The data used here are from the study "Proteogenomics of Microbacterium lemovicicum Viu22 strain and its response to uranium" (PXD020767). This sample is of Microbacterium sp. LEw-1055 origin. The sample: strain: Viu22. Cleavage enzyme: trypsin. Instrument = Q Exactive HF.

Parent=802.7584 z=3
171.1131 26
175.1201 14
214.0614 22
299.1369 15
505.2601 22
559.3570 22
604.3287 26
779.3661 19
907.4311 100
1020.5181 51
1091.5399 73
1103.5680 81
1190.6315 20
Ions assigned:
b9 907.4311
y11 1103.5680
b11 1091.5399
b10 1020.5181
y5 604.3287
b2 171.1131
y4 505.2601
b12 1190.6315
b8 779.3661
Interpretation: AVVDGHEAQIAVLGGTANVVEQTK
Estimated confidence: probable
Chemical formula: C103H172N30O36; Theoretical neutral mass: 2405.2551 Da; Precursor error: -0.7 ppm; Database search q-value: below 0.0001; Observed mass: 2405.253 Da